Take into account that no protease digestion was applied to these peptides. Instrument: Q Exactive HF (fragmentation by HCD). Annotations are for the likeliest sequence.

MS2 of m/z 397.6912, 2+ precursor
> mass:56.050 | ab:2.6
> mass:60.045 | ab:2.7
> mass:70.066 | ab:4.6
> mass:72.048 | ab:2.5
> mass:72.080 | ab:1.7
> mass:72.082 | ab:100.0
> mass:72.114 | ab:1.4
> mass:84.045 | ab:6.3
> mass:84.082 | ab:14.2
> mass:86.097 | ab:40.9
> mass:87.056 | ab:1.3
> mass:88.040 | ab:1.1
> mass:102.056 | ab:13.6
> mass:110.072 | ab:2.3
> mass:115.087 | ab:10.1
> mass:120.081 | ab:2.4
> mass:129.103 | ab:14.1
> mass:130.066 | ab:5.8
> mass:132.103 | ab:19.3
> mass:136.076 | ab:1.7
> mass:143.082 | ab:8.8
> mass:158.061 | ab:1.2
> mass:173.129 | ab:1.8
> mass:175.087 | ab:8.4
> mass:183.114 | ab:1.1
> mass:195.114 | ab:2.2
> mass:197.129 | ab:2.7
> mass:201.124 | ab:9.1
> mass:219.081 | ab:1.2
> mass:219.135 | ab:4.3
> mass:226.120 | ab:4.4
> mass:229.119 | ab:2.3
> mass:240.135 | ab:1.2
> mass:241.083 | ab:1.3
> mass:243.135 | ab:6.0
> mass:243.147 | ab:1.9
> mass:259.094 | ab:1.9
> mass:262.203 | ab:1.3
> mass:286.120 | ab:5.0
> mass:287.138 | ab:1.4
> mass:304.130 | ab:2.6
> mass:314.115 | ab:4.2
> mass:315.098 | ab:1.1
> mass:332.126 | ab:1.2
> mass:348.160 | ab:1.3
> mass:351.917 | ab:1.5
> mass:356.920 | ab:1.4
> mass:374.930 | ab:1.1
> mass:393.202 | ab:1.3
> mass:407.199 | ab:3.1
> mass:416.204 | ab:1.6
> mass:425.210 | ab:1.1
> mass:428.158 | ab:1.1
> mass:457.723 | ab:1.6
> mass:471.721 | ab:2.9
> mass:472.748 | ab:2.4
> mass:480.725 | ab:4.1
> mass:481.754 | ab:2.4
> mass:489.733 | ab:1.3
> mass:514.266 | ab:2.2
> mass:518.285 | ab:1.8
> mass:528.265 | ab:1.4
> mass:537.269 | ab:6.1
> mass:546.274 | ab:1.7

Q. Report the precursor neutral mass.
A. 793.368 Da, i.e. (m/z − 1.00728) × 2.

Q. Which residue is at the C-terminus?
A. Residue: leucine or isoleucine (L/I).

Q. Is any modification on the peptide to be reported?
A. Yes, oxidation on M7.

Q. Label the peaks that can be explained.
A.
immonium S: 60.045
immonium L/I: 86.097
a2: 115.087
y1: 132.103
b2: 143.082
y2-H2O: 201.124
y2: 219.135
b4: 287.138
y3-H2O: 348.160

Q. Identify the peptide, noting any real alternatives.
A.
1) AASGAAM(ox)SL | 95%

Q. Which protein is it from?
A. Amino acid transporter heavy chain SLC3A2 (SLC3A2, P08195), residues 127 to 135.

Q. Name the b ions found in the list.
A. b2 and b4.

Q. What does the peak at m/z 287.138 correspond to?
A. m/z 287.138 is assigned as b4, that is, the first 4 residues (AASG), charge 1+.